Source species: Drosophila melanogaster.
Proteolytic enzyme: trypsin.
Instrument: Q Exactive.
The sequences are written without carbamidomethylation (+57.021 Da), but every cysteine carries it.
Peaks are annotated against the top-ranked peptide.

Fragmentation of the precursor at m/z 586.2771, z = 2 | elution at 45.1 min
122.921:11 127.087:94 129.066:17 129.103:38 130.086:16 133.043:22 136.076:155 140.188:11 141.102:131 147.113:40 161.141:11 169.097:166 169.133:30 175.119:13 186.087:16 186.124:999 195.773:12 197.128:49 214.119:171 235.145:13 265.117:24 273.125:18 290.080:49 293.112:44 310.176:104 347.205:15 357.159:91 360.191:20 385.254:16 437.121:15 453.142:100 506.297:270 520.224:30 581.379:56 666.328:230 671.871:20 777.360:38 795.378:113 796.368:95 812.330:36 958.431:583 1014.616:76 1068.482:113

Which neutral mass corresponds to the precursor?
It is 1170.540 Da, since (m/z − 1.00728) × 2 gives that value.

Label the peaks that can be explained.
[(129.103, "y(1)-18"), (130.086, "y(1)-17"), (133.043, "C(cam) immonium"), (136.076, "Y immonium"), (147.113, "y(1)"), (169.133, "int PV-28"), (186.124, "a(2)"), (197.128, "int PV"), (214.119, "b(2)"), (265.117, "int YE-28"), (290.080, "int EC"), (293.112, "int YE"), (310.176, "y(2)"), (357.159, "int CPV"), (360.191, "int PVY"), (453.142, "int YEC"), (506.297, "y(4)"), (520.224, "int CPVY"), (666.328, "y(5)"), (777.360, "y(6)-18"), (795.378, "y(6)"), (958.431, "y(7)")]

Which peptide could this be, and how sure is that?
NVYECPVYK
P(correct): 0.99
Competing matches: n/a

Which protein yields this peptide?
Male fertility factor kl5 (kl-5, Q5LJN5), residues 4517 to 4525.

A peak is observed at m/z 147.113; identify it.
The peak at m/z 147.113 is assigned to y(1), which represents the last residue (K), charge 1+.

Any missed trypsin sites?
None.

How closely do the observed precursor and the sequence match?
m/z calculated: 586.2762. Resulting error: +1.5 ppm.